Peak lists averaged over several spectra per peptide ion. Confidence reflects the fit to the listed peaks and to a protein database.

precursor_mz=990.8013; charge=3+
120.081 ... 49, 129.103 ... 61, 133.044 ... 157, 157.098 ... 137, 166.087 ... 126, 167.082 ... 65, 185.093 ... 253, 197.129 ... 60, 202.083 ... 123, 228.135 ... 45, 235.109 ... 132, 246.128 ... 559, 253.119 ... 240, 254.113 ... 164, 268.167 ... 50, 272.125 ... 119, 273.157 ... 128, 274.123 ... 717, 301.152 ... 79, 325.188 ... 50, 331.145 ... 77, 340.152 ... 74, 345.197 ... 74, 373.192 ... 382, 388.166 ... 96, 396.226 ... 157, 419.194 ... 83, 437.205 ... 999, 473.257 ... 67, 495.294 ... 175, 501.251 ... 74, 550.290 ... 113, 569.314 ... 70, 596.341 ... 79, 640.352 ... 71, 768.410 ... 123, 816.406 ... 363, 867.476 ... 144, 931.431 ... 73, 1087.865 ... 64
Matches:
- C(cam)IVPVAQVTTTSTTDADC(cam)LGGIC(cam)LPSSF - fairly confident
Molecular formula: C125H204N32O45S3
Intensity explained: 84%
Cleavages seen: 11 of 27
Protein: Keratin-associated protein 11-1 (KRTAP11-1, Q8IUC1)
Taxon: Homo sapiens
Residues whose order the peaks leave open: C1-I2, P4-V5, T9-C23
Assignments: y4 = 437.205; b2 = 274.123; a2 = 246.128; b3 = 373.192; int PS = 185.093; y2 = 253.119; int PVAQV = 495.294; int PSS-H2O = 254.113; a1 = 133.044; int PVAQ = 396.226; b8 = 867.476; int PS-CO = 157.098; y2-H2O = 235.109; y1 = 166.087; b7 = 768.410; int PSS = 272.125; y5 = 550.290; int C(cam)LGG = 388.166; y4-H2O = 419.194; int PVAQVT = 596.341; int C(cam)LG = 331.145; a3 = 345.197; y3 = 340.152; b6 = 640.352; b5 = 569.314; int PS-H2O = 167.082; int VP = 197.129; int PVA = 268.167; imm(F) = 120.081; int QV = 228.135

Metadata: Organism: Homo sapiens. The spectra were recorded with HCD fragmentation.